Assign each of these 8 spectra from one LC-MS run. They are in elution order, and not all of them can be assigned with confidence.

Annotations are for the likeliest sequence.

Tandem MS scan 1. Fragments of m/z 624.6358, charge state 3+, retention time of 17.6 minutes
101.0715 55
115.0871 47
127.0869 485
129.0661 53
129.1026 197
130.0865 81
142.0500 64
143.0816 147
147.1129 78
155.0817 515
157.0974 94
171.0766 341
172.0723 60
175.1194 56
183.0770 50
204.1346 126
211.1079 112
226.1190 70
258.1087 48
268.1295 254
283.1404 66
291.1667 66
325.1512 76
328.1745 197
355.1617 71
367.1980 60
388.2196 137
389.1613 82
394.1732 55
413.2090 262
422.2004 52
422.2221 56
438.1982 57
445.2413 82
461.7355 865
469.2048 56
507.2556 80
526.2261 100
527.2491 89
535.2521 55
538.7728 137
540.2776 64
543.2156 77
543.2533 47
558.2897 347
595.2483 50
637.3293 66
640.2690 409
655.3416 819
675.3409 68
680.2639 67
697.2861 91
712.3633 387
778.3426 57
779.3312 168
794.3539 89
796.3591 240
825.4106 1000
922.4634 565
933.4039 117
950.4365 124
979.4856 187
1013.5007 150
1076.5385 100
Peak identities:
147.1129,y1 +K
204.1346,y2 +G
291.1667,y3 +S
388.2196,y4 +P
445.2413,y5 +G
558.2897,y6 +P(ox)
655.3416,y7 +P
328.1745,y7^2
712.3633,y8 +G
825.4106,y9 +P(ox)
413.2090,y9^2
922.4634,y10 +P
461.7355,y10^2
979.4856,y11 +G
1076.5385,y12 +P
538.7728,y12^2
157.0974,b2 +VG
367.1980,b4 +PP(ox)
796.3591,b9
950.4365,b11 +PG
130.0865,y1-NH3
540.2776,y6-H2O
637.3293,y7-H2O
778.3426,b9-H2O
779.3312,b9-NH3
933.4039,b11-NH3
129.1026,a2
127.0869,internal GP-CO
143.0816,internal P(ox)G-CO
155.0817,internal GP
171.0766,internal P(ox)G
172.0723,internal NG
211.1079,internal PP(ox)
258.1087,internal P(ox)GS
268.1295,internal GPP(ox)
325.1512,internal GPP(ox)G
355.1617,internal PP(ox)GS
422.2004,internal PGPP(ox)G
438.1982,internal P(ox)GPP(ox)G
469.2048,internal PP(ox)GSN
526.2261,internal PP(ox)GSNG
535.2521,internal PP(ox)GPP(ox)G
543.2156,internal P(ox)GSNGN
Peptide matches:
- VGPP(ox)GSNGNPGPP(ox)GPP(ox)GPSGK [0.70]
- other [0.30]

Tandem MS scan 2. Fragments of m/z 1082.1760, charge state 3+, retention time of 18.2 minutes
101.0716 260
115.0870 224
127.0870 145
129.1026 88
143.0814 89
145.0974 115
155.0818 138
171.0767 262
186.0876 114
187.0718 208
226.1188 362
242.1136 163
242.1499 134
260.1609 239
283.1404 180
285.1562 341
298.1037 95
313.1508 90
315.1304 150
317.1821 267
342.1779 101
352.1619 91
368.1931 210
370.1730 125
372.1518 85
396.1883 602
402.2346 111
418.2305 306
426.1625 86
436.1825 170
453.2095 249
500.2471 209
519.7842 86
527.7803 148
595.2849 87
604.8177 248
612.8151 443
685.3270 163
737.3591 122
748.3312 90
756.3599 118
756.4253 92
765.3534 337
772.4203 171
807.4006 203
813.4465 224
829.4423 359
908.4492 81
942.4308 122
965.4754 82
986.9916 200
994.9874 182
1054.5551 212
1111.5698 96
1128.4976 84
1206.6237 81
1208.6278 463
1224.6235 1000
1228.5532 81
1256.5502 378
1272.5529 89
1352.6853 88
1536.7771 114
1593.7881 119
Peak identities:
260.1609,y2 +P(ox)K
317.1821,y3 +G
418.2305,y4 +T
772.4203,y8
829.4423,y9 +G
1054.5551,y11 +PQ
527.7803,y11^2
1111.5698,y12 +G
1224.6235,y13 +P(ox)
612.8151,y13^2
1352.6853,y15 +GA
1536.7771,y17 +PS
1593.7881,y18 +G
994.9874,y22^2
187.0718,b2 +GE
315.1304,b3 +Q
372.1518,b4 +G
942.4308,b10
1128.4976,b12 +DA
1256.5502,b14 +GA
129.1026,y1-H2O
242.1499,y2-H2O
1206.6237,y13-H2O
298.1037,b3-NH3
1228.5532,a14
127.0870,internal GP-CO
143.0814,internal P(ox)G-CO
155.0818,internal GP
171.0767,internal P(ox)G
186.0876,internal QG
226.1188,internal PQ
242.1136,internal GAP(ox)
283.1404,internal GPQ
313.1508,internal AGAP(ox)
370.1730,internal QGPS
396.1883,internal P(ox)GPQ
453.2095,internal P(ox)GPQG
101.0716,imm Q
Peptide matches:
- GEQGEAGQKGDAGAP(ox)GPQGPSGAP(ox)GPQGPTGVTGP(ox)K [0.35]
- other [0.65]

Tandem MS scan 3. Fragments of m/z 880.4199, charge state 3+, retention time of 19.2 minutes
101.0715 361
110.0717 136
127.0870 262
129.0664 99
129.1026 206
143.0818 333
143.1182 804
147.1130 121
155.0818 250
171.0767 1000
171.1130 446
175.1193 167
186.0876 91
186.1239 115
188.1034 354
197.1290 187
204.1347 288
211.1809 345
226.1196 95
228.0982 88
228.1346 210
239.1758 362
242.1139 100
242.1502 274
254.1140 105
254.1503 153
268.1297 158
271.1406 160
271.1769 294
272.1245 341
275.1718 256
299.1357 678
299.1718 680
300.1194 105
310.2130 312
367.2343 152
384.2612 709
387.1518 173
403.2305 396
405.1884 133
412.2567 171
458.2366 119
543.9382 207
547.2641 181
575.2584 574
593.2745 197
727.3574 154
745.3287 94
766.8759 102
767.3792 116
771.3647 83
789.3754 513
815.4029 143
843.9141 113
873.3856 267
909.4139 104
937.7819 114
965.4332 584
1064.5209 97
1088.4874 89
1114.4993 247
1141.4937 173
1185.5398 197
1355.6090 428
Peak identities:
147.1130,y1 +K
204.1347,y2 +G
275.1718,y3 +A
403.2305,y5 +GA
789.3754,y9
1088.4874,y12 +P(ox)GE
1185.5398,y13 +P
593.2745,y13^2
1355.6090,y15 +P(ox)G
965.4332,y21^2
1114.4993,y24^2 +P(ox)GQ
171.1130,b2 +GL
242.1502,b3 +A
299.1718,b4 +G
412.2567,b5 +L
129.1026,y1-H2O
186.1239,y2-H2O
771.3647,y9-H2O
767.3792,b17-H2O^2
143.1182,a2
271.1769,a4
384.2612,a5
254.1140,internal P(ox)GT-H2O
268.1297,internal P(ox)GP
272.1245,internal P(ox)GT
299.1357,internal P(ox)GQ
300.1194,internal P(ox)GE
387.1518,internal P(ox)GTD
405.1884,internal PP(ox)GH
575.2584,internal P(ox)GPP(ox)GH
101.0715,imm Q
110.0717,imm H
Peptide matches:
- GLAGLP(ox)GQP(ox)GPP(ox)GHP(ox)GPP(ox)GEP(ox)GTDGAAGK [0.35]
- other [0.65]

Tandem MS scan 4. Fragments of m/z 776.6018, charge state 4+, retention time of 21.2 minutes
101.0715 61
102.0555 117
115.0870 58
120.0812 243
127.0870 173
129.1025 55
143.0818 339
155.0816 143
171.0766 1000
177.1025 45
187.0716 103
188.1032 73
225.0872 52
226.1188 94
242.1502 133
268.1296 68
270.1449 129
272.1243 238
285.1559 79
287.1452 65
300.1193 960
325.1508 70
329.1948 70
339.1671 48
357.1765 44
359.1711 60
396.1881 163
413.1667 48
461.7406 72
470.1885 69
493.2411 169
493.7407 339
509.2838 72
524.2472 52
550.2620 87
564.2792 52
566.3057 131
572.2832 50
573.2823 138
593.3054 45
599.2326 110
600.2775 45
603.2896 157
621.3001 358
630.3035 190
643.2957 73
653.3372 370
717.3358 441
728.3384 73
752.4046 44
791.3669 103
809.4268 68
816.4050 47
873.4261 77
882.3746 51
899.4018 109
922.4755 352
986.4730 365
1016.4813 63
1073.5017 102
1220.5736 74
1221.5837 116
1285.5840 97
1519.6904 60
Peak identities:
329.1948,y3 +GPR
573.2823,y5 +PM(ox)
287.1452,y5^2
630.3035,y6 +G
717.3358,y7 +S
359.1711,y7^2
816.4050,y8 +V
873.4261,y9 +G
986.4730,y10 +P(ox)
493.7407,y10^2
1285.5840,y13 +P(ox)GE
643.2957,y13^2
155.0816,b2 +GP
268.1296,b3 +P(ox)
325.1508,b4 +G
493.2411,b6 +PA
550.2620,b7 +G
621.3001,b8 +A
791.3669,b10 +P(ox)G
1016.4813,b12 +PQ
1073.5017,b13 +G
1220.5736,b14 +F
1519.6904,b17 +QGN
509.2838,y5-CH4SO
566.3057,y6-CH4SO
653.3372,y7-CH4SO
752.4046,y8-CH4SO
809.4268,y9-CH4SO
922.4755,y10-CH4SO
461.7406,y10-CH4SO^2
1221.5837,y13-CH4SO
603.2896,b8-H2O
127.0870,a2
593.3054,a8
143.0818,internal P(ox)G-CO
171.0766,internal P(ox)G
187.0716,internal GE
226.1188,internal PQ
270.1449,internal P(ox)GV
300.1193,internal P(ox)GE
339.1671,internal P(ox)GPA
357.1765,internal P(ox)GVS
396.1881,internal P(ox)GPQ
413.1667,internal P(ox)GEP(ox)
470.1885,internal P(ox)GEP(ox)G
599.2326,internal P(ox)GEP(ox)GE
600.2775,internal P(ox)GPQGF
101.0715,imm Q
102.0555,imm E
120.0812,imm F
Peptide matches:
- GPP(ox)GPAGAP(ox)GPQGFQGNP(ox)GEP(ox)GEP(ox)GVSGPM(ox)GPR [0.70]
- other [0.30]

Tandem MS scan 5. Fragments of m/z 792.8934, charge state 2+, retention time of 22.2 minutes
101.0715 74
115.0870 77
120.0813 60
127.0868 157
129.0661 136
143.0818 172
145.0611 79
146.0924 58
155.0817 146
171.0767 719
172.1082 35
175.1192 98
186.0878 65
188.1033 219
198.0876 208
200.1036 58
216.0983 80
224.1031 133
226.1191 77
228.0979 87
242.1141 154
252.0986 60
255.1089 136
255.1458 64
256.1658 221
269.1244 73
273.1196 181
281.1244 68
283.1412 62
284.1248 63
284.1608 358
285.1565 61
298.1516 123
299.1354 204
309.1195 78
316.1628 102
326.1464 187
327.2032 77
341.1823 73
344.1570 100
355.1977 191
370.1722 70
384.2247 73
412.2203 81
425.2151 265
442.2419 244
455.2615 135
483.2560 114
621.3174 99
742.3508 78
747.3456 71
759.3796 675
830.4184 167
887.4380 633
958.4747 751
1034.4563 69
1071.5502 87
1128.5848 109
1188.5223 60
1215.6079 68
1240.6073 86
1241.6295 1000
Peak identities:
175.1192,y1 +R
442.2419,y4 +P(ox)GP
759.3796,y7 +P(ox)GF
830.4184,y8 +A
887.4380,y9 +G
958.4747,y10 +A
1071.5502,y11 +I
1128.5848,y12 +G
1241.6295,y13 +P(ox)
621.3174,y13^2
145.0611,b2 +GS
216.0983,b3 +A
273.1196,b4 +G
344.1570,b5 +A
255.1458,y2-NH3
425.2151,y4-NH3
742.3508,y7-NH3
198.0876,b3-H2O
255.1089,b4-H2O
326.1464,b5-H2O
188.1033,a3
316.1628,a5
101.0715,internal AG-CO
127.0868,internal GP-CO
129.0661,internal AG
143.0818,internal P(ox)G-CO
155.0817,internal GP
171.0767,internal P(ox)G
200.1036,internal AGA
242.1141,internal GAP(ox)
284.1608,internal P(ox)GI
299.1354,internal GAP(ox)G
355.1977,internal AP(ox)GI
412.2203,internal P(ox)GIAG
483.2560,internal P(ox)GIAGA
120.0813,imm F
Peptide matches:
- GSAGAP(ox)GIAGAP(ox)GFP(ox)GPR [0.75]
- other [0.25]

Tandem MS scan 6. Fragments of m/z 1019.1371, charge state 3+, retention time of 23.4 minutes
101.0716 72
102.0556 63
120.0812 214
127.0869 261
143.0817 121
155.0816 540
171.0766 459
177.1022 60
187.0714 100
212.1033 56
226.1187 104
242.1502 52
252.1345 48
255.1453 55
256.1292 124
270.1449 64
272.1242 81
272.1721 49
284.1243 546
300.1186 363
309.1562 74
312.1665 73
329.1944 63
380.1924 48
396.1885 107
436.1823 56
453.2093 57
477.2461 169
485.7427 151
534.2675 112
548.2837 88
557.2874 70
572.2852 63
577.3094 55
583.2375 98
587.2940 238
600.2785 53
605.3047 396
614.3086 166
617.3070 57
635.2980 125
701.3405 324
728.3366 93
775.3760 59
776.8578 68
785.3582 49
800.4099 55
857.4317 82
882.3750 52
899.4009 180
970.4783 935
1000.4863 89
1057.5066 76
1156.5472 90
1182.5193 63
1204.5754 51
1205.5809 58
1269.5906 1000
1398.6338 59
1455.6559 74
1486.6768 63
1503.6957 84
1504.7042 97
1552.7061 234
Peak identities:
272.1721,y2 +PR
329.1944,y3 +G
557.2874,y5 +PM
614.3086,y6 +G
701.3405,y7 +S
800.4099,y8 +V
857.4317,y9 +G
970.4783,y10 +P(ox)
485.7427,y10^2
1156.5472,y12 +GE
1269.5906,y13 +P(ox)
635.2980,y13^2
1398.6338,y14 +E
1455.6559,y15 +G
728.3366,y15^2
1552.7061,y16 +P
776.8578,y16^2
155.0816,b2 +GP
252.1345,b3 +P
309.1562,b4 +G
477.2461,b6 +PA
534.2675,b7 +G
605.3047,b8 +A
775.3760,b10 +P(ox)G
1000.4863,b12 +PQ
1057.5066,b13 +G
1204.5754,b14 +F
1503.6957,b17 +QGN
255.1453,y2-NH3
312.1665,y3-NH3
587.2940,b8-H2O
1486.6768,b17-NH3
127.0869,a2
577.3094,a8
143.0817,internal P(ox)G-CO
171.0766,internal P(ox)G
187.0714,internal GE
212.1033,internal NP
226.1187,internal PQ
270.1449,internal P(ox)GV
284.1243,internal PGE
300.1186,internal GEP(ox)
380.1924,internal PGPAG
396.1885,internal P(ox)GPQ
453.2093,internal P(ox)GPQG
583.2375,internal PGEP(ox)GE
600.2785,internal P(ox)GPQGF
101.0716,imm Q
102.0556,imm E
120.0812,imm F
1205.5809,b14 isotope
1504.7042,b17 isotope
Peptide matches:
- GPPGPAGAP(ox)GPQGFQGNPGEP(ox)GEP(ox)GVSGPMGPR [0.70]
- other [0.30]

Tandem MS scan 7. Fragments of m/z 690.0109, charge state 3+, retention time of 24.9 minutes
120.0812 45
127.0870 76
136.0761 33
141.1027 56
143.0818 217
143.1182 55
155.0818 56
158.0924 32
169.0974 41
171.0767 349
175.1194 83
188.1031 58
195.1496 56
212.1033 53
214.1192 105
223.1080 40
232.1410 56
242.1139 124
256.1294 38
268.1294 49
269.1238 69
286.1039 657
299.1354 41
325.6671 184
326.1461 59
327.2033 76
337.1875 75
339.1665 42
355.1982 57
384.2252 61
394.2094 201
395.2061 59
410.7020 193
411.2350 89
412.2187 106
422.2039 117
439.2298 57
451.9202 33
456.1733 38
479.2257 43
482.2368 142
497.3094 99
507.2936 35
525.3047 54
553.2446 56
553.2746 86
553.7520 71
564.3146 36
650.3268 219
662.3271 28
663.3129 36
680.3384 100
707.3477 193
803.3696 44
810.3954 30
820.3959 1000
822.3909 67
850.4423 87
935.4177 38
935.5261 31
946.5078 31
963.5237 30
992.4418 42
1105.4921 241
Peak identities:
175.1194,y1 +R
232.1410,y2 +G
395.2061,y3 +Y
482.2368,y4 +S
553.2746,y5 +A
650.3268,y6 +P
325.6671,y6^2
707.3477,y7 +G
820.3959,y8 +P(ox)
410.7020,y8^2
935.4177,y9 +D
992.4418,y10 +G
1105.4921,y11 +P(ox)
553.2446,y11^2
155.0818,b2 +GP
269.1238,b3 +N
326.1461,b4 +G
439.2298,b5 +L
680.3384,b8 +P(ox)GA
850.4423,b10 +IG
963.5237,b11 +L
158.0924,y1-NH3
803.3696,y8-NH3
422.2039,b5-NH3
662.3271,b8-H2O
663.3129,b8-NH3
946.5078,b11-NH3
127.0870,a2
411.2350,a5
935.5261,a11
141.1027,internal PA-CO
143.0818,internal P(ox)G-CO
169.0974,internal PA
171.0767,internal P(ox)G
212.1033,internal PN
242.1139,internal P(ox)GA
256.1294,internal PAS
268.1294,internal P(ox)GP
286.1039,internal P(ox)GD
339.1665,internal P(ox)GPA
355.1982,internal LP(ox)GA
412.2187,internal P(ox)GAIG
456.1733,internal P(ox)GDP(ox)G
525.3047,internal P(ox)GAIGL
136.0761,imm Y
Peptide matches:
- GPNGLP(ox)GAIGLP(ox)GDP(ox)GPASYGR [0.70]
- other [0.30]

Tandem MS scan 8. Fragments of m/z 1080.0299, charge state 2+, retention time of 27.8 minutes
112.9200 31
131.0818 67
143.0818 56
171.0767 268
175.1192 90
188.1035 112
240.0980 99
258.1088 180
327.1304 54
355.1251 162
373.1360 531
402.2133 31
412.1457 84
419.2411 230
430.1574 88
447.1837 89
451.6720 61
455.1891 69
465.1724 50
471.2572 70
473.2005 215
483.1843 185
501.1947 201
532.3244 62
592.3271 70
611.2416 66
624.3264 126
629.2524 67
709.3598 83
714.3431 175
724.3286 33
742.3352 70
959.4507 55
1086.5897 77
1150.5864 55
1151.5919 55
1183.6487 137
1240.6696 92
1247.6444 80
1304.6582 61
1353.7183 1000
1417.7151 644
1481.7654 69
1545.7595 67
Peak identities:
175.1192,y1 +R
419.2411,y3 +PF
532.3244,y4 +L
1150.5864,y10
1247.6444,y11 +P
624.3264,y11^2
1304.6582,y12 +G
1417.7151,y13 +P(ox)
709.3598,y13^2
1545.7595,y15 +GA
959.4507,y19^2
742.3352,b9
402.2133,y3-NH3
1086.5897,y10-CH4SO
1183.6487,y11-CH4SO
592.3271,y11-CH4SO^2
1240.6696,y12-CH4SO
1353.7183,y13-CH4SO
1481.7654,y15-CH4SO
724.3286,b9-H2O
714.3431,a9
240.0980,internal P(ox)GS-H2O
258.1088,internal P(ox)GS
373.1360,internal P(ox)GSD
430.1574,internal P(ox)GSDG
501.1947,internal P(ox)GSDGA
1151.5919,y10 isotope
Peptide matches:
- AGLP(ox)GSDGAP(ox)GPP(ox)GTSLM(ox)LPFR [0.35]
- other [0.65]

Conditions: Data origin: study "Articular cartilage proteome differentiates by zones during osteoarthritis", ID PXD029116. The sample originates from Homo sapiens. Proteomes of human articular cartilage were compared between superficial, middle and deep zones. Cartilage came from osteoarthritis patients and from normal donors. The design supports zone comparisons within the cartilage. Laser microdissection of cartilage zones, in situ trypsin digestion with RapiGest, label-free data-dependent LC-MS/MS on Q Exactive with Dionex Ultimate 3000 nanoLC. Sample details: material: articular cartilage; extract: middle zone. Digested with trypsin. Mass spectrometer used: Q Exactive.